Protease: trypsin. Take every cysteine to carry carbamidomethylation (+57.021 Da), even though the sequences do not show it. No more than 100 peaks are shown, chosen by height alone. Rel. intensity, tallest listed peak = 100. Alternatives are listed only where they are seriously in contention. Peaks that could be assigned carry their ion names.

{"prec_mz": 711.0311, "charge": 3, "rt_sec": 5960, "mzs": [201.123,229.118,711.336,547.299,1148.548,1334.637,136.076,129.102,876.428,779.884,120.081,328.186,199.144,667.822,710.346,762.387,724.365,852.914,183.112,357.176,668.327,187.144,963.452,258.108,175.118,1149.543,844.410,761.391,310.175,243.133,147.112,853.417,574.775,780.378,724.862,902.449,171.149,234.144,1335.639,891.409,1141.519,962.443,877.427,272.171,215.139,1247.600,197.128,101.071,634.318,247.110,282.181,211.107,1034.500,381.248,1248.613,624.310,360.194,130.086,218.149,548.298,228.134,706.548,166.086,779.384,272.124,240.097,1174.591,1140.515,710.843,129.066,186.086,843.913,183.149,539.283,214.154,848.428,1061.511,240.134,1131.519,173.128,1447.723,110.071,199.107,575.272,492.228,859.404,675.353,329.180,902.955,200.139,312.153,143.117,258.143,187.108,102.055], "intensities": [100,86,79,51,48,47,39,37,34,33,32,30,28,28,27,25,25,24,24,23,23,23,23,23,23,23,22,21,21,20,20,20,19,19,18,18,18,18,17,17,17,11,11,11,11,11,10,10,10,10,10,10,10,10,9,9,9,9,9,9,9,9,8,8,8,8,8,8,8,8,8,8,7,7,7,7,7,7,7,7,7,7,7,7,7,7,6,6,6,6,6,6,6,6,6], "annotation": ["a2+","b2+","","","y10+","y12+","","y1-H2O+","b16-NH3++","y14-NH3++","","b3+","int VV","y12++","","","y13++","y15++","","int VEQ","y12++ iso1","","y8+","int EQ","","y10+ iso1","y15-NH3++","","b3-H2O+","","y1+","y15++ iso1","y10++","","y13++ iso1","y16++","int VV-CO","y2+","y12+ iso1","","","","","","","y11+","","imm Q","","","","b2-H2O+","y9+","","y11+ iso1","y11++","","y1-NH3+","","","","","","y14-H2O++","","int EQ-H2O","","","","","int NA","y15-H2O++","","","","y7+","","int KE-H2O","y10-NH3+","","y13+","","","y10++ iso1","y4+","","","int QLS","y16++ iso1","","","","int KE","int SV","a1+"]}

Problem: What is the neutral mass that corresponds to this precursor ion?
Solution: Applying (m/z − 1.00728) × 3 yields 2130.071 Da.

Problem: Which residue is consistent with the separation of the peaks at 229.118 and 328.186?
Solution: The spacing comes out at 99.068. That corresponds to valine (V), residue mass 99.068.

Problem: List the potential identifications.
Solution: {"EVVVEQLSVNADEVKEESK": "secure"}

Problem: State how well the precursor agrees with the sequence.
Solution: That is an error of +1.1 ppm, since the calculated m/z is 711.0303.

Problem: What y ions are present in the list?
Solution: y1, y2, y4, y7, y8, y9, y10, y11, y12, y13, y15 and y16.

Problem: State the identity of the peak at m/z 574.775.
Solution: The ion at m/z 574.775 is y10++, corresponding to the last 10 residues (NADEVKEESK), charge 2+.

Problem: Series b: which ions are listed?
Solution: b2 and b3.